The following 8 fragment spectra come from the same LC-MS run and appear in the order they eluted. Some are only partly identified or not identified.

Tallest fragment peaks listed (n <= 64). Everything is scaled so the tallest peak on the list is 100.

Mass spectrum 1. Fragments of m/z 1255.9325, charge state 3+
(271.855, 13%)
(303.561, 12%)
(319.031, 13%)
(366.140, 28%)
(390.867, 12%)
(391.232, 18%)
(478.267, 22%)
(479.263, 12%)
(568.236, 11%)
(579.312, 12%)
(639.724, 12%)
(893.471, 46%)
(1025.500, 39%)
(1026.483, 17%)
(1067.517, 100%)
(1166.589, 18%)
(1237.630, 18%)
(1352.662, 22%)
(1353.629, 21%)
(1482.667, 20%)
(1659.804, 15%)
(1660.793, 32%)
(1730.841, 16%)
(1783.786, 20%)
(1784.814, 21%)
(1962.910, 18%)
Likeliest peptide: VVYFTDGSRPYGGFIASYTSNEDAVC(pam)GGSLTSFPK picked at isotope +2, likely or VVYFTDGSRPYGGFIASYTSN(deam)EDAVC(pam)GGSLTSFPK picked at isotope +1, unlikely
A deamidated peptide is hard to tell from a heavier isotope of the unmodified one.
Labelled peaks for the first candidate:
(271.855, 13%) = unassigned
(303.561, 12%) = unassigned
(319.031, 13%) = unassigned
(366.140, 28%) = unassigned
(390.867, 12%) = unassigned
(391.232, 18%) = y3
(478.267, 22%) = y4
(479.263, 12%) = unassigned
(568.236, 11%) = unassigned
(579.312, 12%) = y5
(639.724, 12%) = unassigned
(893.471, 46%) = y9
(1025.500, 39%) = b9
(1026.483, 17%) = unassigned
(1067.517, 100%) = y10
(1166.589, 18%) = y11
(1237.630, 18%) = y12
(1352.662, 22%) = y13
(1353.629, 21%) = unassigned
(1482.667, 20%) = y28-H2O^2+
(1659.804, 15%) = b15
(1660.793, 32%) = b15 iso1
(1730.841, 16%) = b16
(1783.786, 20%) = y17
(1784.814, 21%) = unassigned
(1962.910, 18%) = b18-H2O

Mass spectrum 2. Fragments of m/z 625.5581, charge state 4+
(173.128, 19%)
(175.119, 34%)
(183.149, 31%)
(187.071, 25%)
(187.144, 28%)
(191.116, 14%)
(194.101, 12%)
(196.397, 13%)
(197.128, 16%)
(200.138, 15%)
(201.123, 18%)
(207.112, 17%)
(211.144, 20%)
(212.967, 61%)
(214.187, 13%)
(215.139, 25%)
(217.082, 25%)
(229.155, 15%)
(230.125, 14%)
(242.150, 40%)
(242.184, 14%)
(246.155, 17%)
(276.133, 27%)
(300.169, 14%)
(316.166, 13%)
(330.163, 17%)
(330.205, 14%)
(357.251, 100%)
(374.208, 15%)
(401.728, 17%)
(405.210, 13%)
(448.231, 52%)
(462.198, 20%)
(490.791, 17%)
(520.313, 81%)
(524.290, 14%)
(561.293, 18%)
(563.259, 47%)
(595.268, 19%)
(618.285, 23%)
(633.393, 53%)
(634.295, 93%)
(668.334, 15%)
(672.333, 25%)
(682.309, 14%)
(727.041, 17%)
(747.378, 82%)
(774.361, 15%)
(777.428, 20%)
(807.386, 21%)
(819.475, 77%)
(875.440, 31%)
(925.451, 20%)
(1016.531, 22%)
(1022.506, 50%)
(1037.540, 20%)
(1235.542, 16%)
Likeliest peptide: QFGEPLANSQYLQFQLADMAAR picked at isotope +1, probable
Theoretical neutral mass: 2497.2060 Da; Share of listed intensity explained: 32%; Cleavages seen: 11 of 21
Labelled peaks:
(173.128, 19%) = unassigned
(175.119, 34%) = y1
(183.149, 31%) = unassigned
(187.071, 25%) = unassigned
(187.144, 28%) = unassigned
(191.116, 14%) = unassigned
(194.101, 12%) = unassigned
(196.397, 13%) = unassigned
(197.128, 16%) = unassigned
(200.138, 15%) = unassigned
(201.123, 18%) = unassigned
(207.112, 17%) = unassigned
(211.144, 20%) = unassigned
(212.967, 61%) = unassigned
(214.187, 13%) = unassigned
(215.139, 25%) = unassigned
(217.082, 25%) = unassigned
(229.155, 15%) = unassigned
(230.125, 14%) = unassigned
(242.150, 40%) = unassigned
(242.184, 14%) = unassigned
(246.155, 17%) = y2
(276.133, 27%) = b2
(300.169, 14%) = y3-NH3
(316.166, 13%) = unassigned
(330.163, 17%) = unassigned
(330.205, 14%) = unassigned
(357.251, 100%) = unassigned
(374.208, 15%) = unassigned
(401.728, 17%) = unassigned
(405.210, 13%) = internal QYL
(448.231, 52%) = y4
(462.198, 20%) = b4
(490.791, 17%) = unassigned
(520.313, 81%) = unassigned
(524.290, 14%) = unassigned
(561.293, 18%) = unassigned
(563.259, 47%) = y5
(595.268, 19%) = unassigned
(618.285, 23%) = unassigned
(633.393, 53%) = unassigned
(634.295, 93%) = y6
(668.334, 15%) = unassigned
(672.333, 25%) = b6
(682.309, 14%) = unassigned
(727.041, 17%) = unassigned
(747.378, 82%) = y7
(774.361, 15%) = unassigned
(777.428, 20%) = unassigned
(807.386, 21%) = unassigned
(819.475, 77%) = unassigned
(875.440, 31%) = y8
(925.451, 20%) = unassigned
(1016.531, 22%) = unassigned
(1022.506, 50%) = y9
(1037.540, 20%) = unassigned
(1235.542, 16%) = unassigned

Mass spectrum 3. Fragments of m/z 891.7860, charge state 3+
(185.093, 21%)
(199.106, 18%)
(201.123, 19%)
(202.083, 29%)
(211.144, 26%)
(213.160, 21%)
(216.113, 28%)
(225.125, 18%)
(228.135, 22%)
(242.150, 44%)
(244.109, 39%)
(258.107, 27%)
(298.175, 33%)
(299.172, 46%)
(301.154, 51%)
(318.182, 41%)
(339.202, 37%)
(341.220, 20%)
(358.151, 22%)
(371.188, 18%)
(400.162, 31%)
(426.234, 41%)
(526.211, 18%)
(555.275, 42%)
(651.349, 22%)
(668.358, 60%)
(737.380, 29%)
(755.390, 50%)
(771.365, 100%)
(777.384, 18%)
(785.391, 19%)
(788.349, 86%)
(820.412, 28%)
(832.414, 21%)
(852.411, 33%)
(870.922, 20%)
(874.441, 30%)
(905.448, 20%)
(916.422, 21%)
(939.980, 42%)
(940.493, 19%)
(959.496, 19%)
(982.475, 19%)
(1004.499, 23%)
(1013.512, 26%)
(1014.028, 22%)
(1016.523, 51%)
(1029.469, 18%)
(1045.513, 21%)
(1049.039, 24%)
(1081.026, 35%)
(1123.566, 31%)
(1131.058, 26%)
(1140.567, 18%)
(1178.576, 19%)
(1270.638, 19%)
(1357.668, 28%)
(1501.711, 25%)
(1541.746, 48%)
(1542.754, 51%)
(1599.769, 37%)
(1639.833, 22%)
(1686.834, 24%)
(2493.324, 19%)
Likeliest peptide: SPLQELSPAQEEALRLDFASNGWL picked at isotope +2, likely or SPLQELSPAQ(deam)EEALRLDFASNGWL picked at isotope +1, unlikely
A deamidated peptide is hard to tell from a heavier isotope of the unmodified one.
Labelled peaks for the first candidate:
(185.093, 21%) = b2
(199.106, 18%) = unassigned
(201.123, 19%) = unassigned
(202.083, 29%) = unassigned
(211.144, 26%) = unassigned
(213.160, 21%) = unassigned
(216.113, 28%) = unassigned
(225.125, 18%) = unassigned
(228.135, 22%) = unassigned
(242.150, 44%) = unassigned
(244.109, 39%) = unassigned
(258.107, 27%) = unassigned
(298.175, 33%) = b3
(299.172, 46%) = unassigned
(301.154, 51%) = unassigned
(318.182, 41%) = y2
(339.202, 37%) = internal PLQ
(341.220, 20%) = unassigned
(358.151, 22%) = internal NGW
(371.188, 18%) = unassigned
(400.162, 31%) = unassigned
(426.234, 41%) = b4
(526.211, 18%) = unassigned
(555.275, 42%) = b5
(651.349, 22%) = unassigned
(668.358, 60%) = b6
(737.380, 29%) = b7-H2O
(755.390, 50%) = b7
(771.365, 100%) = unassigned
(777.384, 18%) = unassigned
(785.391, 19%) = unassigned
(788.349, 86%) = unassigned
(820.412, 28%) = unassigned
(832.414, 21%) = unassigned
(852.411, 33%) = unassigned
(870.922, 20%) = unassigned
(874.441, 30%) = unassigned
(905.448, 20%) = unassigned
(916.422, 21%) = unassigned
(939.980, 42%) = unassigned
(940.493, 19%) = unassigned
(959.496, 19%) = unassigned
(982.475, 19%) = unassigned
(1004.499, 23%) = y9-H2O
(1013.512, 26%) = unassigned
(1014.028, 22%) = unassigned
(1016.523, 51%) = unassigned
(1029.469, 18%) = unassigned
(1045.513, 21%) = unassigned
(1049.039, 24%) = unassigned
(1081.026, 35%) = unassigned
(1123.566, 31%) = y20^2+
(1131.058, 26%) = unassigned
(1140.567, 18%) = b21-NH3^2+
(1178.576, 19%) = y10
(1270.638, 19%) = b23^2+
(1357.668, 28%) = unassigned
(1501.711, 25%) = unassigned
(1541.746, 48%) = unassigned
(1542.754, 51%) = unassigned
(1599.769, 37%) = unassigned
(1639.833, 22%) = unassigned
(1686.834, 24%) = unassigned
(2493.324, 19%) = unassigned

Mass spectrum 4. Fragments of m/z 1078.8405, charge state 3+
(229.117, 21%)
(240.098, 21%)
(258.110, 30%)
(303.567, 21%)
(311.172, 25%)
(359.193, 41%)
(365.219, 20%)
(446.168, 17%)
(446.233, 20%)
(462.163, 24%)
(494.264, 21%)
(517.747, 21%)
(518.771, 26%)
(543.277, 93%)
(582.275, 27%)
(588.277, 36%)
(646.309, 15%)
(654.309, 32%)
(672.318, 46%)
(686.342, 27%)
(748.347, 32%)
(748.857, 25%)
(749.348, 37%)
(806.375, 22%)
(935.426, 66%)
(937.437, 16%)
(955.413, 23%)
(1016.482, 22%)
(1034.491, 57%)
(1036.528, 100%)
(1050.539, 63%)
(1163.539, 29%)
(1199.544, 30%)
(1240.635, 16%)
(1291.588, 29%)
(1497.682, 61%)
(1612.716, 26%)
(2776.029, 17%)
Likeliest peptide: NPVNYFAEVEQLAFDPSNM(diox)PPGIEPSPDK, probable
Theoretical neutral mass: 3233.4863 Da; Share of listed intensity explained: 73%; Cleavages seen: 14 of 28
Labelled peaks:
(229.117, 21%) = internal EV
(240.098, 21%) = internal EQ-H2O
(258.110, 30%) = internal EQ
(303.567, 21%) = unassigned
(311.172, 25%) = b3
(359.193, 41%) = y3
(365.219, 20%) = internal PPGI
(446.168, 17%) = unassigned
(446.233, 20%) = unassigned
(462.163, 24%) = internal PSNM(diox)
(494.264, 21%) = internal PPGIE
(517.747, 21%) = unassigned
(518.771, 26%) = y10^2+
(543.277, 93%) = y5
(582.275, 27%) = unassigned
(588.277, 36%) = b5
(646.309, 15%) = unassigned
(654.309, 32%) = y6-H2O
(672.318, 46%) = y6
(686.342, 27%) = unassigned
(748.347, 32%) = unassigned
(748.857, 25%) = unassigned
(749.348, 37%) = y14^2+
(806.375, 22%) = b7
(935.426, 66%) = b8
(937.437, 16%) = unassigned
(955.413, 23%) = unassigned
(1016.482, 22%) = b9-H2O
(1034.491, 57%) = b9
(1036.528, 100%) = y10
(1050.539, 63%) = unassigned
(1163.539, 29%) = b10
(1199.544, 30%) = y11
(1240.635, 16%) = unassigned
(1291.588, 29%) = b11
(1497.682, 61%) = y14
(1612.716, 26%) = y15
(2776.029, 17%) = unassigned

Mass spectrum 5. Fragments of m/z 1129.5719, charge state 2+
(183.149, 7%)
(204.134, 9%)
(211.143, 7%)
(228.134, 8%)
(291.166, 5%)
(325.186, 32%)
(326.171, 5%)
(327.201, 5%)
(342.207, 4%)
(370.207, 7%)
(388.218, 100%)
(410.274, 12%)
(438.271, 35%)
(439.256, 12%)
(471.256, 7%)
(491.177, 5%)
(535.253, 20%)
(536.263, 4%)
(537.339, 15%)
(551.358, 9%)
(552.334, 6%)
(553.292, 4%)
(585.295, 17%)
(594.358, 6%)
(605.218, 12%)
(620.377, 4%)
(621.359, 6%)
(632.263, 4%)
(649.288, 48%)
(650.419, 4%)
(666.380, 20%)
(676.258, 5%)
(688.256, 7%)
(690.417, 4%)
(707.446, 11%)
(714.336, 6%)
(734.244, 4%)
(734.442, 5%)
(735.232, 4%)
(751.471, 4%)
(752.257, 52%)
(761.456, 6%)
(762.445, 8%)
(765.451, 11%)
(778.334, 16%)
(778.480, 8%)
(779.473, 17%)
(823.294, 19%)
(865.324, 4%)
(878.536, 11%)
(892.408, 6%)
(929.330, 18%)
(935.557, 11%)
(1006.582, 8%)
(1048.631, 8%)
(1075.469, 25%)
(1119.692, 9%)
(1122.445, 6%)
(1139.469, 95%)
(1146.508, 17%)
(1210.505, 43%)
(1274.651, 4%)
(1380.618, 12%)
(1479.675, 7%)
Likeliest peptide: LDLPINIVGLAPLC(triox)ENM(ox)PSGK, probable
Theoretical neutral mass: 2257.1334 Da; Share of listed intensity explained: 84%; Cleavages seen: 16 of 20
Labelled peaks:
(183.149, 7%) = internal LP-CO
(204.134, 9%) = y2
(211.143, 7%) = internal LP
(228.134, 8%) = internal IN
(291.166, 5%) = y3
(325.186, 32%) = internal PIN
(326.171, 5%) = internal DLP
(327.201, 5%) = internal NIV
(342.207, 4%) = b3
(370.207, 7%) = y4-H2O
(388.218, 100%) = y4
(410.274, 12%) = unassigned
(438.271, 35%) = internal LPIN
(439.256, 12%) = b4
(471.256, 7%) = y5-CH4SO
(491.177, 5%) = internal PLC(triox)E
(535.253, 20%) = y5
(536.263, 4%) = unassigned
(537.339, 15%) = internal PINIV
(551.358, 9%) = unassigned
(552.334, 6%) = b5
(553.292, 4%) = unassigned
(585.295, 17%) = y6-CH4SO
(594.358, 6%) = internal PINIVG
(605.218, 12%) = internal PLC(triox)EN
(620.377, 4%) = unassigned
(621.359, 6%) = unassigned
(632.263, 4%) = y6-NH3
(649.288, 48%) = y6
(650.419, 4%) = unassigned
(666.380, 20%) = b6
(676.258, 5%) = unassigned
(688.256, 7%) = unassigned
(690.417, 4%) = unassigned
(707.446, 11%) = unassigned
(714.336, 6%) = y7-CH4SO
(734.244, 4%) = unassigned
(734.442, 5%) = unassigned
(735.232, 4%) = unassigned
(751.471, 4%) = a7
(752.257, 52%) = internal PLC(triox)ENM(ox)
(761.456, 6%) = b7-H2O
(762.445, 8%) = b7-NH3
(765.451, 11%) = unassigned
(778.334, 16%) = y7
(778.480, 8%) = unassigned
(779.473, 17%) = b7
(823.294, 19%) = unassigned
(865.324, 4%) = unassigned
(878.536, 11%) = b8
(892.408, 6%) = unassigned
(929.330, 18%) = y8
(935.557, 11%) = b9
(1006.582, 8%) = unassigned
(1048.631, 8%) = b10
(1075.469, 25%) = y10-CH4SO
(1119.692, 9%) = b11
(1122.445, 6%) = y10-NH3
(1139.469, 95%) = y10
(1146.508, 17%) = y11-CH4SO
(1210.505, 43%) = y11
(1274.651, 4%) = unassigned
(1380.618, 12%) = y13
(1479.675, 7%) = y14

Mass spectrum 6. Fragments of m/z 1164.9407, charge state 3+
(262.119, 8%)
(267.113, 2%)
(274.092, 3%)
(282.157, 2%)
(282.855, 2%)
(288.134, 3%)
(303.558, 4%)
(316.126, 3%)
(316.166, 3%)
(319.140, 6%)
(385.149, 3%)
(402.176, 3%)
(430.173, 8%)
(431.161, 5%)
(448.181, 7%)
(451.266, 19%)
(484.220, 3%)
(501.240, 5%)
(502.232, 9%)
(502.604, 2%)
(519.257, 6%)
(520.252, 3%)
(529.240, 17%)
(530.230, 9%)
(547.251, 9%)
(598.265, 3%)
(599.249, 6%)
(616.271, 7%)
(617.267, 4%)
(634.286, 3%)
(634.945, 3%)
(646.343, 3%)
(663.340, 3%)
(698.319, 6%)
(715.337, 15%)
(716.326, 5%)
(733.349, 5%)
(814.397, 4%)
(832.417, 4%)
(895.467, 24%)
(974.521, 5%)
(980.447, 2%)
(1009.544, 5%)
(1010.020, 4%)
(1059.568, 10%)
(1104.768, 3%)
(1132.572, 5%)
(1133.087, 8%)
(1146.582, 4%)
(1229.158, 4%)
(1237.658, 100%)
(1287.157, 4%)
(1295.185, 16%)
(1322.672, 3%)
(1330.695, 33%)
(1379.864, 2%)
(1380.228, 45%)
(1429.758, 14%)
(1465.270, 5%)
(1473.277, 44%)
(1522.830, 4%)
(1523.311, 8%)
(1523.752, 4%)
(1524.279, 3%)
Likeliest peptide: EGFNVSVVADPLFVLDNQAQAFRPLTPDIYR picked at isotope +1, probable
Theoretical neutral mass: 3490.7885 Da; Share of listed intensity explained: 75%; Cleavages seen: 11 of 30
Labelled peaks:
(262.119, 8%) = internal FN
(267.113, 2%) = unassigned
(274.092, 3%) = unassigned
(282.157, 2%) = unassigned
(282.855, 2%) = unassigned
(288.134, 3%) = unassigned
(303.558, 4%) = unassigned
(316.126, 3%) = b3-H2O
(316.166, 3%) = unassigned
(319.140, 6%) = internal GFN
(385.149, 3%) = unassigned
(402.176, 3%) = unassigned
(430.173, 8%) = b4-H2O
(431.161, 5%) = b4-NH3
(448.181, 7%) = b4
(451.266, 19%) = y3
(484.220, 3%) = unassigned
(501.240, 5%) = unassigned
(502.232, 9%) = unassigned
(502.604, 2%) = unassigned
(519.257, 6%) = a5
(520.252, 3%) = unassigned
(529.240, 17%) = b5-H2O
(530.230, 9%) = b5-NH3
(547.251, 9%) = b5
(598.265, 3%) = unassigned
(599.249, 6%) = unassigned
(616.271, 7%) = b6-H2O
(617.267, 4%) = unassigned
(634.286, 3%) = b6
(634.945, 3%) = unassigned
(646.343, 3%) = unassigned
(663.340, 3%) = y5
(698.319, 6%) = unassigned
(715.337, 15%) = b7-H2O
(716.326, 5%) = b7-NH3
(733.349, 5%) = b7
(814.397, 4%) = b8-H2O
(832.417, 4%) = b8
(895.467, 24%) = y15^2+
(974.521, 5%) = y8
(980.447, 2%) = unassigned
(1009.544, 5%) = unassigned
(1010.020, 4%) = unassigned
(1059.568, 10%) = unassigned
(1104.768, 3%) = unassigned
(1132.572, 5%) = unassigned
(1133.087, 8%) = unassigned
(1146.582, 4%) = unassigned
(1229.158, 4%) = y21-NH3^2+
(1237.658, 100%) = y21^2+
(1287.157, 4%) = unassigned
(1295.185, 16%) = y22^2+
(1322.672, 3%) = unassigned
(1330.695, 33%) = y23^2+
(1379.864, 2%) = unassigned
(1380.228, 45%) = y24^2+
(1429.758, 14%) = y25^2+
(1465.270, 5%) = unassigned
(1473.277, 44%) = y26^2+
(1522.830, 4%) = unassigned
(1523.311, 8%) = unassigned
(1523.752, 4%) = unassigned
(1524.279, 3%) = unassigned

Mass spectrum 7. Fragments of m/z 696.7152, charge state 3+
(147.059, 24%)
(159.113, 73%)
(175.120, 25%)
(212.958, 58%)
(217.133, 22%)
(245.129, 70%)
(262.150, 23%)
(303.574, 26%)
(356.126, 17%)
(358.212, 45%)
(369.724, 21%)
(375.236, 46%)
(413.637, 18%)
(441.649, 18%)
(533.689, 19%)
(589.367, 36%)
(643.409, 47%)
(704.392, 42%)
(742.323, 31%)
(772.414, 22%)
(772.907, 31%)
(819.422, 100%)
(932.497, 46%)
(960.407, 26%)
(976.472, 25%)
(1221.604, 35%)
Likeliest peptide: SVPFLPLLGGC(pam)IDDTILSR picked at isotope +1, probable
Theoretical neutral mass: 2086.1133 Da; Share of listed intensity explained: 56%; Cleavages seen: 8 of 18
Labelled peaks:
(147.059, 24%) = unassigned
(159.113, 73%) = a2
(175.120, 25%) = y1
(212.958, 58%) = unassigned
(217.133, 22%) = unassigned
(245.129, 70%) = y2-NH3
(262.150, 23%) = y2
(303.574, 26%) = unassigned
(356.126, 17%) = unassigned
(358.212, 45%) = y3-NH3
(369.724, 21%) = unassigned
(375.236, 46%) = y3
(413.637, 18%) = unassigned
(441.649, 18%) = unassigned
(533.689, 19%) = unassigned
(589.367, 36%) = y5
(643.409, 47%) = unassigned
(704.392, 42%) = y6
(742.323, 31%) = unassigned
(772.414, 22%) = y14^2+
(772.907, 31%) = unassigned
(819.422, 100%) = y7
(932.497, 46%) = y8
(960.407, 26%) = unassigned
(976.472, 25%) = unassigned
(1221.604, 35%) = unassigned

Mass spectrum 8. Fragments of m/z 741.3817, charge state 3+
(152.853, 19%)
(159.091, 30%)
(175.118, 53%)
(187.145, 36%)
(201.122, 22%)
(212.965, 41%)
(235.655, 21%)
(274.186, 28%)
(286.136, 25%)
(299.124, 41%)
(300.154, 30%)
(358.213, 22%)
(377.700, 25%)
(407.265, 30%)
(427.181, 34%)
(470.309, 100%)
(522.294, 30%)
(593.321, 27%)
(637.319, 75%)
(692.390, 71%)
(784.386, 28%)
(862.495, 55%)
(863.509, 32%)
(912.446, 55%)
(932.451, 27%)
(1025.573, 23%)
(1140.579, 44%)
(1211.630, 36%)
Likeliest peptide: no peptide assigned

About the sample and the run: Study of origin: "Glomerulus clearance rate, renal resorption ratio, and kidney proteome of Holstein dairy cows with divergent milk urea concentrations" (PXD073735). The biological source of the sample is Bos taurus. Sample conditions: strain: German Holstein; material: kidney cortex and medulla; medium: total mixed ration, 15% crude protein. The digesting enzyme was trypsin. MS used: Q Exactive HF.